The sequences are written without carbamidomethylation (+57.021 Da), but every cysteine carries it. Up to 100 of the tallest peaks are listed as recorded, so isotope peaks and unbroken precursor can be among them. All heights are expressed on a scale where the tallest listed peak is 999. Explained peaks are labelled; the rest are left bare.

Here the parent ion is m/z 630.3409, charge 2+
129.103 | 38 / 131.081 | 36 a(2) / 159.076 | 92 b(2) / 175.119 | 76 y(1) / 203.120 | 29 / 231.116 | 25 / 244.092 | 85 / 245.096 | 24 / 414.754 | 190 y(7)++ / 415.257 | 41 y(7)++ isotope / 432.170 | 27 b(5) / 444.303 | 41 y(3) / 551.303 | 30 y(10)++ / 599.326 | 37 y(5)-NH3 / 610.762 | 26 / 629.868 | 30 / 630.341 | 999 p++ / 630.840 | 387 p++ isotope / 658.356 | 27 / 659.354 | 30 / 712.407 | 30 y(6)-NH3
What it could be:
#1 SASADVIGDRLR (prob. 90%)
Modified residues: none
Chemical formula: C51H90N18O19
Theoretical neutral mass: 1258.6630 Da
Share of listed intensity explained: 86%
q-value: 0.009
Protein's organism: Caulobacter vibrioides
Order not shown by the fragments: S1-A2, S3-D5, V6-D9, R10-L11

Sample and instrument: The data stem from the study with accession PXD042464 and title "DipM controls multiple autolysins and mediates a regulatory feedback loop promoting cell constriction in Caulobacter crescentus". The origin of the sample is Caulobacter vibrioides. Conditions of this sample: strain: NA1000 derivative; material: cells; extract: anti-FLAG co-immunoprecipitation after formaldehyde crosslinking. Proteins were subjected to digestion with trypsin. Instrument: Q Exactive Plus (fragmentation by HCD).